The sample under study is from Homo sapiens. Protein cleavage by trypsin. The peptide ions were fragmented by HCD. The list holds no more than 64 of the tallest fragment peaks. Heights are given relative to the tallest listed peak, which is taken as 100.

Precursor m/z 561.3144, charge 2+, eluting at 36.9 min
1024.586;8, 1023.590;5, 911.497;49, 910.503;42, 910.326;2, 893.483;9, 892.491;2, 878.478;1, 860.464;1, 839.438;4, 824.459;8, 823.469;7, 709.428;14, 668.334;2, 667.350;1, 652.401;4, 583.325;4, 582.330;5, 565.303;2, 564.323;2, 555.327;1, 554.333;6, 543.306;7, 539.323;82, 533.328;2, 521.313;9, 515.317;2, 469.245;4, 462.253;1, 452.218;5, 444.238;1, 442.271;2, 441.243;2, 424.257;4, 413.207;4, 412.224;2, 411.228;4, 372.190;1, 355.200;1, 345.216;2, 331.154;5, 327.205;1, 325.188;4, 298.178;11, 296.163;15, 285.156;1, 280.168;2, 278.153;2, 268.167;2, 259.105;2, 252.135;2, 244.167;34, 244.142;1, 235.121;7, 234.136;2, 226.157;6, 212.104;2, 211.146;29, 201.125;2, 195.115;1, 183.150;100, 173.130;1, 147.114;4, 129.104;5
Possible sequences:
- PISN[Deamidated]GLPPTPK, 98%
Mass error: +1.3 ppm
Backbone bonds with an ion: 10 of 10
Source protein: Mitogen-activated protein kinase kinase kinase kinase 3 (MAP4K3, Q8IVH8)
Organism: Homo sapiens
Measured neutral mass: 1120.614 Da
Annotation: 183.15 a2 | 539.32 y5 | 911.50 y9 | 244.17 y2 | 211.15 b2 | 296.16 int(PPT) | 709.43 y7 | 298.18 b3 | 521.31 y5-H2O | 893.48 y9-H2O | 1024.59 y10 | 824.46 y8 | 226.16 y2-H2O | 452.22 b5-H2O | 129.10 y1-H2O | 147.11 y1 | 424.26 y4-H2O | 413.21 b4 | 652.40 y6 | 278.15 int(PPT-H2O) | 201.13 int(IS) | 565.30 b6-H2O | 268.17 int(GLP) | 345.22 y3 | 442.27 y4 | 280.17 b3-H2O | 327.21 y3-H2O | 173.13 int(IS-CO) | 860.46 b9-H2O | 878.48 b9 | 195.12 int(PP)